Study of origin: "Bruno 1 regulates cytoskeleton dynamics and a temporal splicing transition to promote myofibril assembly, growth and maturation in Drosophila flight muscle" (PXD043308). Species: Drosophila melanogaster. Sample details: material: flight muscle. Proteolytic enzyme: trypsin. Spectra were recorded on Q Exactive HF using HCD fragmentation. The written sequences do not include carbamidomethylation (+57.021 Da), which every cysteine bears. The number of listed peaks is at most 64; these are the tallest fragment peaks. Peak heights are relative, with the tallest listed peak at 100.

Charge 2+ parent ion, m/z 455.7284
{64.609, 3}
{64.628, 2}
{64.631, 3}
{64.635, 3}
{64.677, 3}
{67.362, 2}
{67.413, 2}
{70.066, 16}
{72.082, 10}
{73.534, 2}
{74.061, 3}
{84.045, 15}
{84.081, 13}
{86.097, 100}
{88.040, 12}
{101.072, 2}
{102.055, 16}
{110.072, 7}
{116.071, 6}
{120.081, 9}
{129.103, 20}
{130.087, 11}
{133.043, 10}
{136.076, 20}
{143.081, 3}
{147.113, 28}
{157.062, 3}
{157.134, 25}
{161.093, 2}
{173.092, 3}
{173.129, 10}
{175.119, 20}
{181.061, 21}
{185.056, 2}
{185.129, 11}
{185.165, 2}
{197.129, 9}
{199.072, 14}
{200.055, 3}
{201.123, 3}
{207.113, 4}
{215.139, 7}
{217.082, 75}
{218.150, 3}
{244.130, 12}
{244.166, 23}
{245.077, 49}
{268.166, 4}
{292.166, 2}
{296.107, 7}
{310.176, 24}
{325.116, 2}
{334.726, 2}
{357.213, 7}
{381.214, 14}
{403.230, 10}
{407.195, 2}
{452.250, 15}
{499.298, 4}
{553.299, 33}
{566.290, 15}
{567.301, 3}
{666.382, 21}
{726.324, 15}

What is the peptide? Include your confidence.
DELTAAYK, 99%

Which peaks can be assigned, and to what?
imm T at 74.061; imm E-18 at 84.045; imm K-17 at 84.081; imm L/I at 86.097; a(1) at 88.040; imm E at 102.055; y(1)-18 at 129.103; y(1)-17 at 130.087; imm Y at 136.076; int AA at 143.081; y(1) at 147.113; int TA at 173.092; int LT-18 at 197.129; int LT at 215.139; a(2) at 217.082; int TAA at 244.130; b(2) at 245.077; y(2)-18 at 292.166; y(2) at 310.176; int LTAA at 357.213; y(3) at 381.214; int TAAY at 407.195; y(4) at 452.250; y(5) at 553.299; y(6) at 666.382

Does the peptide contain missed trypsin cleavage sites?
None.